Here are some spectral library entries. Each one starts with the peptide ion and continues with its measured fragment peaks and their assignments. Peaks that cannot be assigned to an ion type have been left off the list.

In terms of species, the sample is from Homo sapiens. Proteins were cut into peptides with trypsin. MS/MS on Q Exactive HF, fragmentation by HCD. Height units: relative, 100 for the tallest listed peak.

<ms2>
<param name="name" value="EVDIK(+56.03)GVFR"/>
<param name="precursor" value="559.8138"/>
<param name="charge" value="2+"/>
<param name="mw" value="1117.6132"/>
<mz>84.0450 86.0971 88.0398 102.0554 120.0809 158.0926 175.1192 201.1237 211.1083 229.1181 242.1504 270.2178 298.2126 305.1615 322.1879 326.1351 331.7036 341.2191 344.1445 388.2452 413.2393 421.2570 478.2772 662.3997 775.4816 890.5106</mz>
<y>7.8 76.0 10.9 9.0 6.2 4.6 32.5 78.3 19.1 12.0 4.8 6.3 8.8 5.4 18.2 24.2 11.2 6.0 10.6 6.2 5.9 6.5 100.0 99.6 26.2 82.8</y>
<annotation>"imm(E-H2O)" "imm(L/I)" "imm(D)" "a1" "imm(F)" "y1-NH3" "y1" "a2" "b2-H2O" "b2" "K(+56.03)G internal" "IK(+56.03)-CO internal" "IK(+56.03) internal" "y2-NH3" "y2" "b3-H2O" "y5^2" "K(+56.03)GV internal" "b3" "y6^2" "DIK(+56.03) internal" "y3" "y4" "y5" "y6" "y7"</annotation>
</ms2>
Confidence in the match: 90%

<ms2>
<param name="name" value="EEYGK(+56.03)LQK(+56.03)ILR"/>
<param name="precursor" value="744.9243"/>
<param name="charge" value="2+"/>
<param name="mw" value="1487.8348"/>
<mz>136.0761 175.1194 231.0983 241.0836 259.0929 288.2029 355.2368 401.2879 405.2129 426.2741 461.1717 585.4111 615.8865 645.2891 696.4472 713.4705 826.5537 1010.6756 1067.6980 1230.7511</mz>
<y>48.9 50.1 16.9 12.0 20.3 23.8 6.1 20.7 22.6 6.5 6.9 29.6 6.9 10.4 7.5 56.7 100.0 17.2 55.4 26.0</y>
<annotation>"imm(Y)" "y1" "a2" "b2-H2O" "b2" "y2" "GK(+56.03)L internal" "y3" "YGK(+56.03) internal" "K(+56.03)LQ internal" "b4-H2O" "y4" "y9^2" "b5-H2O" "y5-NH3" "y5" "y6" "y7" "y8" "y9"</annotation>
</ms2>
Confidence in the match: 90%